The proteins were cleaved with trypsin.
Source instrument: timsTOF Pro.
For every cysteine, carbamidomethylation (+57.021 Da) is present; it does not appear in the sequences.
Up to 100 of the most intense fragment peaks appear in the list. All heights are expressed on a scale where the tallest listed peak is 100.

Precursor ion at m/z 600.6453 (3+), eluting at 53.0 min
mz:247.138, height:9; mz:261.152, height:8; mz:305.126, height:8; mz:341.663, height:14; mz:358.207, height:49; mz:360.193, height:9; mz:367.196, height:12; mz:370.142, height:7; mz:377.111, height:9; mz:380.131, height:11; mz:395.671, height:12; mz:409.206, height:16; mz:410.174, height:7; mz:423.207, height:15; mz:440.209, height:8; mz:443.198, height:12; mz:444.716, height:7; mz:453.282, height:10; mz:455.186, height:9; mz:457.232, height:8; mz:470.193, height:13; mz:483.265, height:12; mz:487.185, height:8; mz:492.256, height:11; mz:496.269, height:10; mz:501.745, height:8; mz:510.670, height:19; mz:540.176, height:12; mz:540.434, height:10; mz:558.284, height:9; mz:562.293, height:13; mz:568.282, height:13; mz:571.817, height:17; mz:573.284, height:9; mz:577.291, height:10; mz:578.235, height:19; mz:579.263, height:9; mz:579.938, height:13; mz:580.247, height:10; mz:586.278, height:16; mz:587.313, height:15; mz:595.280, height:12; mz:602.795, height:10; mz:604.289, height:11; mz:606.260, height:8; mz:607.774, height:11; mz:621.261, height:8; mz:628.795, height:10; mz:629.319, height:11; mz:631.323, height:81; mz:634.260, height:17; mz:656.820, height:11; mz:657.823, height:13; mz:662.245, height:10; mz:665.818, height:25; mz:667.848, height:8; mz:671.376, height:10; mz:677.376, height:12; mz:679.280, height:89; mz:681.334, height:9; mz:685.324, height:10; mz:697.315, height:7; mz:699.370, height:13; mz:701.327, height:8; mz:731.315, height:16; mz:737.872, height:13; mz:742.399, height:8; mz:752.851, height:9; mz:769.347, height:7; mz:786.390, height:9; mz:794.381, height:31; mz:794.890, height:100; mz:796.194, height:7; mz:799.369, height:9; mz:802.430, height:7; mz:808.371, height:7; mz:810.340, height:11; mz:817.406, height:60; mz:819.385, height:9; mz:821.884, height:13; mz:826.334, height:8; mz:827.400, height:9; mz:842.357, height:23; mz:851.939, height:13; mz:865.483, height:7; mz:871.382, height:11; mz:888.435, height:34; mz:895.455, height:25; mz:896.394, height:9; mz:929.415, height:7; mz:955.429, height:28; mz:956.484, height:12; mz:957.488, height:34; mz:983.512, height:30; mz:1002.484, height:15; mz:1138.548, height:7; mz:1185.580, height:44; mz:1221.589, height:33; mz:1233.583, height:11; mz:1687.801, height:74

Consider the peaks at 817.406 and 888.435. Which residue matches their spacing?
Gap of 71.029 observed, consistent with residue mass 71.037 for alanine (A).

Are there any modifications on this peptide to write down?
Nope.

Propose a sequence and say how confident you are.
LVDNKEVNAWCLPGGK 99%

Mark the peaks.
{"631.323": "y6", "817.406": "y7", "358.207": "y4", "888.435": "y8", "794.381": "y14++", "983.512": "b9", "895.455": "b8-NH3", "409.206": "y7++", "1002.484": "y9", "699.370": "b6", "483.265": "b9-H2O++", "492.256": "b9++", "827.400": "b15++", "261.152": "y3", "501.745": "y9++", "444.716": "y8++"}
Another precursor seems to contribute: FEGHYPILYTGECGR (3+, m/z 600.28): y5 578.235, b5 634.260, y6 679.280, b6 731.315, y8 955.429, b10 1221.589